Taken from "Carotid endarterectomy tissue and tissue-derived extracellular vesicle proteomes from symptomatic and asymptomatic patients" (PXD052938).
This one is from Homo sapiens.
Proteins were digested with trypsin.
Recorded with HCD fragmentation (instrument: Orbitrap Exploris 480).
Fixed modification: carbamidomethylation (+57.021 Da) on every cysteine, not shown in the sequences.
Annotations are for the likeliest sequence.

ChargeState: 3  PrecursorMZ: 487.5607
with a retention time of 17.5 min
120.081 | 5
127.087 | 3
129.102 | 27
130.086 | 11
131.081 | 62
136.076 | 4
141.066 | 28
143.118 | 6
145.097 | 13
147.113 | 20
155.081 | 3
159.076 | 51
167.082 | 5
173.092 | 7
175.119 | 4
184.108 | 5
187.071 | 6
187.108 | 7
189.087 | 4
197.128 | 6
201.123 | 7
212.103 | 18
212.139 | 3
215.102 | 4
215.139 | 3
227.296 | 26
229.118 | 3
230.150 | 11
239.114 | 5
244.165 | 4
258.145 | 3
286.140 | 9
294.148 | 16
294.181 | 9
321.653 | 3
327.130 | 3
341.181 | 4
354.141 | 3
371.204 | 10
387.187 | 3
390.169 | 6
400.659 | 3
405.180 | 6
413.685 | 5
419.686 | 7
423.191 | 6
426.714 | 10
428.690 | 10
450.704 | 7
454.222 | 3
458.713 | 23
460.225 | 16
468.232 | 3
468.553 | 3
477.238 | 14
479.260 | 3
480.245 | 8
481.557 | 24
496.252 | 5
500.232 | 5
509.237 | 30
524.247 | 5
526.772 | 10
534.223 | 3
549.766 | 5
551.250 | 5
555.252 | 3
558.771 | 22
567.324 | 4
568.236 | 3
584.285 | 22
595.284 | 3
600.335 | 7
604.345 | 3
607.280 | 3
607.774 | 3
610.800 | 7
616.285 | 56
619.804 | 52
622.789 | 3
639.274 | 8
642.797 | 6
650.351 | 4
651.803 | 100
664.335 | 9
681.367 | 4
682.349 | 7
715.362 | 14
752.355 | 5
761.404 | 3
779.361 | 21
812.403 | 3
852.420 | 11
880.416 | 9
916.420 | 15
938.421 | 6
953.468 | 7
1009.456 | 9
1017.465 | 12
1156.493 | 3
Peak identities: y1 +K 147.113, y2 +M(+15.99) 294.148, y3 +E 423.191, y4 +Q 551.250, y5 +L 664.335, y6 +D 779.361, y7 +H 916.420, y7^2 458.713, y8 +T 1017.465, y8^2 509.237, y9^2 +V 558.771, y10^2 +D 616.285, y11^2 +A 651.803, y12^3 +T 468.553, b2 +GT 159.076, y1-18 129.102, y1-17 130.086, y2-64 230.150, y3-18 405.180, y4-17 534.223, y5-64 600.335, y6-64 715.362, y7-64 852.420, y7-64^2 426.714, y8-64 953.468, y8-64^2 477.238, y8-18^2 500.232, y9-64^2 526.772, y9-18^2 549.766, y10-64^2 584.285, y10-18^2 607.280, y10-17^2 607.774, y11-64^2 619.804, y11-18^2 642.797, b2-18 141.066, b4-18 327.130, b8-18^2 390.169, a2 131.081, prec-18^3 481.557, internal-TA-28 145.097, internal-TA-18 155.081, internal-TA 173.092, internal-AD 187.071, internal-DV-28 187.108, internal-VT 201.123, internal-DV 215.102, internal-DL 229.118, internal-TH 239.114, internal-ADV 286.140, internal-THD 354.141, internal-TADV 387.187
Best match: GTADVTHDLQEM(+15.99)K
ID confidence: 99%
Modifications: oxidation on M12; Molecular formula: C59H97N17O24S; Error: -0.7 ppm; Backbone bonds with an ion: 12 of 12; Species: Homo sapiens; Stretches of unproven order: none